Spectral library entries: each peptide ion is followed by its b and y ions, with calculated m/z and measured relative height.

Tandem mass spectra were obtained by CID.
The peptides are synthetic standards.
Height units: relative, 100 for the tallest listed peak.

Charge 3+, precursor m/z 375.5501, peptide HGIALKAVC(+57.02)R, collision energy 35
168.078	1	y_2++
175.119	5	y_1
190.108	1	b_4++
195.088	7	b_2
217.613	1	y_3++
253.131	9	y_4++
308.172	18	b_3
317.179	16	y_5++
335.150	26	y_2
346.216	24	b_7++
379.209	9	b_4
395.750	3	b_8++
409.239	4	y_7++
434.218	39	y_3
465.781	9	y_8++
475.766	3	b_9++
492.293	61	b_5
494.292	29	y_9++
505.255	100	y_4
620.388	10	b_6
633.350	7	y_5
691.425	1	b_7
746.434	1	y_6
790.493	1	b_8
817.471	1	y_7

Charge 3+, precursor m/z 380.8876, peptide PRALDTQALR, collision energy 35
144.605	1	y_2++
175.119	8	y_1
180.124	1	y_3++
219.645	3	b_4++
244.153	6	y_4++
254.161	4	b_2
277.158	34	b_5++
288.203	25	y_2
294.677	18	y_5++
325.198	3	b_3
327.682	33	b_6++
352.190	3	y_6++
359.240	100	y_3
391.711	21	b_7++
427.230	12	b_8++
438.282	8	b_4
444.251	2	y_8++
483.772	2	b_9++
487.299	27	y_4
522.301	3	y_9++
553.309	27	b_5
588.346	8	y_5
654.357	9	b_6
703.373	1	y_6
782.416	1	b_7
853.453	1	b_8

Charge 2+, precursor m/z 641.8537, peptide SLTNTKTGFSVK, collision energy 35
201.123	8	b_2
246.181	4	y_2
302.171	13	b_3
323.182	2	b_6++
333.213	17	y_3
402.217	2	b_8++
416.214	8	b_4
434.250	3	y_8++
480.282	6	y_4
491.272	25	y_9++
517.262	11	b_5
519.267	5	b_10++
537.303	21	y_5
541.796	100	y_10++
568.801	10	b_11++
598.338	21	y_11++
638.351	1	y_6
645.357	1	b_6
746.404	7	b_7
766.446	34	y_7
803.426	4	b_8
867.493	44	y_8
950.494	11	b_9
981.536	31	y_9
1037.526	7	b_10
1082.584	31	y_10
1136.595	21	b_11

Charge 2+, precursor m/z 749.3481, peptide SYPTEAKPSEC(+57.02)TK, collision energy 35
248.160	1	y_2
251.103	1	b_2
348.155	1	b_3
389.193	1	b_7++
408.191	2	y_3
425.210	1	y_7++
449.203	1	b_4
460.729	1	y_8++
481.235	1	b_9++
525.250	1	y_9++
537.234	1	y_4
545.756	1	b_10++
575.774	1	y_10++
578.246	2	b_5
624.266	100	y_5
624.300	100	y_11++
625.772	2	b_11++
649.283	2	b_6
676.295	1	b_12++
705.832	2	y_12++
721.319	29	y_6
777.378	1	b_7
849.413	8	y_7
874.430	1	b_8
920.451	11	y_8
961.463	1	b_9
1049.493	3	y_9
1090.505	2	b_10
1150.541	3	y_10
1247.594	6	y_11
1250.536	1	b_11
1351.583	1	b_12